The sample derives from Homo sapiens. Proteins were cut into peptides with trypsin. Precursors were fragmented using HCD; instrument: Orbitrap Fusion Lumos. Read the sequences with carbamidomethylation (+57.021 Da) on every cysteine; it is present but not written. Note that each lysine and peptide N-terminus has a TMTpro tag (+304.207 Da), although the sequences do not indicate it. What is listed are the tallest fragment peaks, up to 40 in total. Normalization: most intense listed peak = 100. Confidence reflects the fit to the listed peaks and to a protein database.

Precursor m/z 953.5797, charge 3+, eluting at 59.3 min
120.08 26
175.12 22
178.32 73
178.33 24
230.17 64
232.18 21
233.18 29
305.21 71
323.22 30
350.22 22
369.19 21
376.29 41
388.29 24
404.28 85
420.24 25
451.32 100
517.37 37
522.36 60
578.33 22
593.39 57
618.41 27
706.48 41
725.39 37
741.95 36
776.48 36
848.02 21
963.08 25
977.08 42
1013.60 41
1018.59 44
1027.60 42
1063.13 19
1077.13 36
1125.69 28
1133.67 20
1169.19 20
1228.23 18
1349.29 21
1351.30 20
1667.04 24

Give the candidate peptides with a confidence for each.
VLTGTPLRPGVSIVSGNTVLAAK (prob. 99%)

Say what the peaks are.
305.21  intact tag
376.29  a1
404.28  b1
451.32  y1
517.37  b2
522.36  y2
593.39  y3
618.41  b3
706.48  y4
741.95  b12++
776.48  b5
848.02  b14++
977.08  b17++
1018.59  b18-H2O++
1027.60  b18++
1077.13  b19++
1125.69  b8-NH3
1133.67  b20++
1169.19  b21++
1228.23  y22++

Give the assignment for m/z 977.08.
Ion: b17++. m/z: 977.08. Corresponds to the first 17 residues (VLTGTPLRPGVSIVSGN), charge 2+.

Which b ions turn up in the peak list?
b1, b2, b3, b5, b12, b14, b17, b18, b19, b20 and b21.

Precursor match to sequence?
m/z (calc) = 953.5823; error = -2.7 ppm.

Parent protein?
Chromodomain-helicase-DNA-binding protein 8 (CHD8, Q9HCK8), residues 205 to 227.